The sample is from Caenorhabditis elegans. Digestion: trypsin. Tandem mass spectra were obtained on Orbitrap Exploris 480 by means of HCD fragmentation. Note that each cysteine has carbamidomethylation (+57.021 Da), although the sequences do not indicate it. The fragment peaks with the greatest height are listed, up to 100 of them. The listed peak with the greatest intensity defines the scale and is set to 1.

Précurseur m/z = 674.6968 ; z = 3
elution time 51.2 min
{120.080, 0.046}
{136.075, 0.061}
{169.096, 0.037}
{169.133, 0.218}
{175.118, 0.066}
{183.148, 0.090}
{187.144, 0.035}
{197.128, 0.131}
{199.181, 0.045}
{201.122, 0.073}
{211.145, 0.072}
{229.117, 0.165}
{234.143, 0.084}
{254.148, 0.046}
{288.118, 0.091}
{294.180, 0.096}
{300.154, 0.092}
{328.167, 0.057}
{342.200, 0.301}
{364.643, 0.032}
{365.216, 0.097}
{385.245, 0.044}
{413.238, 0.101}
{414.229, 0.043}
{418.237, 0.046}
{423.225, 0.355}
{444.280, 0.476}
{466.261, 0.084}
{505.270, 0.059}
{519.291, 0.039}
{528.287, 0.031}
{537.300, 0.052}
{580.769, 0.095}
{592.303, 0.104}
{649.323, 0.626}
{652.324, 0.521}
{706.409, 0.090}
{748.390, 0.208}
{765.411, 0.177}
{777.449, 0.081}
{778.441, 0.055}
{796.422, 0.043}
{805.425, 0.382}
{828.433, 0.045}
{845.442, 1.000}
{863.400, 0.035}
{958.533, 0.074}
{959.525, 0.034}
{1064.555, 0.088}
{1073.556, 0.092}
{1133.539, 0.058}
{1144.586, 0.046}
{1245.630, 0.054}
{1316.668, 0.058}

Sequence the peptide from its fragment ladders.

The precursor, m/z 674.6968 with charge state 3+, has neutral mass 2021.069 Da.

y series read C-terminus first; origin at water plus a proton (19.018):
y1 175.118: +156.100 = R
y? 418.237: +243.119 = a mass that would fit D + K, or G + W, or R + S
y? 505.270: +87.033 = S
y? 592.303: +87.033 = S
y? 649.323: +57.020 = G
y? 748.390: +99.067 = V
y? 845.442: +97.052 = P
y? 958.533: +113.091 = L/I
y? 1073.556: +115.023 = D
y? 1144.586: +71.030 = A
y? 1245.630: +101.044 = T
y? 1316.668: +71.038 = A
Spacing between the final y ion and MH+: 705.41 = an open gap

b-ion series, N-terminus onward, starting at 1.007 (a proton):
b2 229.117: +228.110 = a mass that would fit D + L/I, or E + V, or M + P
b3 342.200: +113.083 = L/I
b4 413.238: +71.038 = A
b? 706.409: +293.171 = a mass that would fit H + R
b? 777.449: +71.040 = A
b? 1064.555: +287.106 = an open gap

What the steps support is (228.110 Da)LA(293.171 Da)ATADLPVGSS(243.119 Da)R; they leave the rest open. L stands for leucine or isoleucine, which have the same mass.

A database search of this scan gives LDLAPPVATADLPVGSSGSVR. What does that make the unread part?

228.110 Da is LD, whose residues add up to 228.111.
293.171 Da is PPV, whose residues add up to 293.174.
243.119 Da is GSV, whose residues add up to 243.122.
Its calculated mass is 2021.079 Da, and the precursor gives 2021.069.

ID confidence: 0.90
Fragment annotation: 169.096 -> int. AP; 169.133 -> int. PV-CO; 175.118 -> y1; 183.148 -> int. LP-CO; 197.128 -> int. PV; 201.122 -> a2; 211.145 -> int. LP; 229.117 -> b2; 254.148 -> int. PVG; 288.118 -> int. TAD; 294.180 -> int. PPV; 300.154 -> int. DLA; 342.200 -> b3; 365.216 -> int. APPV; 385.245 -> a4; 413.238 -> b4; 418.237 -> y4; 423.225 -> y9²⁺; 466.261 -> int. PPVAT; 505.270 -> y5; 537.300 -> int. PPVATA; 592.303 -> y6; 649.323 -> y7; 706.409 -> b7; 748.390 -> y8; 777.449 -> b8; 796.422 -> y17-H2O²⁺; 805.425 -> y17²⁺; 845.442 -> y9; 958.533 -> y10; 1064.555 -> b11; 1073.556 -> y11; 1144.586 -> y12; 1245.630 -> y13; 1316.668 -> y14